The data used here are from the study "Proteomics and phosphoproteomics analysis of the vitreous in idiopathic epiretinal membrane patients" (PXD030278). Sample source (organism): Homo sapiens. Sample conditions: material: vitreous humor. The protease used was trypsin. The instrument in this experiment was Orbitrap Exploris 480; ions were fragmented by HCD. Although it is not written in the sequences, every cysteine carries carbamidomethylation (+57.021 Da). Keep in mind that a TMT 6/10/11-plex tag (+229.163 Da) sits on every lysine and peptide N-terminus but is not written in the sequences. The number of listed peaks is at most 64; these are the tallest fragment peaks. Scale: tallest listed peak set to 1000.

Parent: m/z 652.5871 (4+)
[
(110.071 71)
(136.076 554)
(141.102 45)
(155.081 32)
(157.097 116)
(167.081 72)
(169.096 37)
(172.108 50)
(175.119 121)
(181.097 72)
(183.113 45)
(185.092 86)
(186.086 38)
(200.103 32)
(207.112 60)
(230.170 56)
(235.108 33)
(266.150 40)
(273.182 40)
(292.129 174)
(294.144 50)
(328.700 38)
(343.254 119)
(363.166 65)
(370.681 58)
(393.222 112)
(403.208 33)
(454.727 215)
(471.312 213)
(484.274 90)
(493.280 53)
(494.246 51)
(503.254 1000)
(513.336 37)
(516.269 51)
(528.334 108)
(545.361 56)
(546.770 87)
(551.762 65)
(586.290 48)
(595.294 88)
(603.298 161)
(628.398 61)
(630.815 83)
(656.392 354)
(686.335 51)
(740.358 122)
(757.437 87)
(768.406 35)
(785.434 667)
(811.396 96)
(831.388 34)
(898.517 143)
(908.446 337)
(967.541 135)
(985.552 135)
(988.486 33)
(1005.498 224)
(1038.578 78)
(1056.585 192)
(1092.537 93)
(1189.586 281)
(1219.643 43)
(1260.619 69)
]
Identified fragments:
175.12 → y1
516.27 → y4
603.30 → y5
740.36 → y6
370.68 → y6(2+)
811.40 → y7
908.45 → y8
454.73 → y8(2+)
1005.50 → y9
503.25 → y9(2+)
1092.54 → y10
546.77 → y10(2+)
1189.59 → y11
595.29 → y11(2+)
1260.62 → y12
630.82 → y12(2+)
343.25 → b1
471.31 → b2
528.33 → b3
656.39 → b4
785.43 → b5
898.52 → b6
985.55 → b7
1056.59 → b8
1219.64 → b9
494.25 → y9-18(2+)
586.29 → y11-18(2+)
686.34 → y13-17(2+)
768.41 → b5-17
967.54 → b7-18
1038.58 → b8-18
628.40 → a4
757.44 → a5
141.10 → int. AP-28
157.10 → int. PS-28
167.08 → int. PS-18
169.10 → int. AP
172.11 → int. QA-28
185.09 → int. PS
186.09 → int. QG
200.10 → int. QA
207.11 → int. AY-28
235.11 → int. AY
266.15 → int. PPA
292.13 → int. YQ
363.17 → int. AYQ
403.21 → int. PPAH
110.07 → immonium H
136.08 → immonium Y
230.17 → intact tag
Peptide: IQGQELSAYQAPSPPAHSGFHR
Assignment confidence: 99%
Also possible: none
PTMs: only the fixed ones
Theoretical neutral mass: 2606.3193 Da
Mass error: +0.0 ppm
Cleavages seen: 19 of 21
Protein match: Phosphatidylethanolamine-binding protein 4 (PEBP4, Q96S96)
Residues: 128-149
Measured neutral mass: 2606.319 Da